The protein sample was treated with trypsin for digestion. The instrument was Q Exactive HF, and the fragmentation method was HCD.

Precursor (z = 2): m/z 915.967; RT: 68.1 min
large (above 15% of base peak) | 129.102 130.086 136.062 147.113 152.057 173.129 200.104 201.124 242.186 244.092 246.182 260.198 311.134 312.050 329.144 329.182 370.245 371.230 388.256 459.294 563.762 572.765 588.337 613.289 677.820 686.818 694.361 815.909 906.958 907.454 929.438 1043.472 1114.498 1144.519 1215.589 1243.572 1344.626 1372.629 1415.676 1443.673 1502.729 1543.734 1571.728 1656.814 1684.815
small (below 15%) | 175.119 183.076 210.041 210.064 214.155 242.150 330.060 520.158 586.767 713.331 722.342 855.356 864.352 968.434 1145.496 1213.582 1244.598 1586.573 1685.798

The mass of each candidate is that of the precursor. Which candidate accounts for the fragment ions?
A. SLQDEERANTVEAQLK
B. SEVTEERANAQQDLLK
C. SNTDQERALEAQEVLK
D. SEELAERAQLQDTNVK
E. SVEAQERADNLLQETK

The answer is A, SLQDEERANTVEAQLK. Matched b and y ions stand at 20 for A, 4 for B, 6 for C, 3 for D and 3 for E.

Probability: 99%
Peaks accounted for: y1 (147.113) | y2 (260.198) | y3 (388.256) | y4 (459.294) | y5 (588.337) | y12^2+ (694.361) | y13 (1502.729) | y14^2+ (815.909) | b2 (201.124) | b3 (329.182) | b8 (929.438) | b9 (1043.472) | b10 (1144.519) | b10^2+ (572.765) | b12 (1372.629) | b12^2+ (686.818) | b13 (1443.673) | b13^2+ (722.342) | b14 (1571.728) | b15 (1684.815) | y1-H2O (129.102) | y1-NH3 (130.086) | y2-H2O (242.186) | y3-H2O (370.245) | y3-NH3 (371.230) | b10-H2O^2+ (563.762) | b11-H2O^2+ (613.289) | b12-H2O^2+ (677.820) | b13-H2O^2+ (713.331) | a2 (173.129) | a13 (1415.676) | a14 (1543.734) | a15 (1656.814) | parent-H2O^2+ (906.958) | parent-NH3^2+ (907.454) | internal AQ (200.104) | internal LQ-CO (214.155) | internal LQ (242.150) | internal QD (244.092) | internal EAQ-H2O (311.134) | internal EAQ (329.144)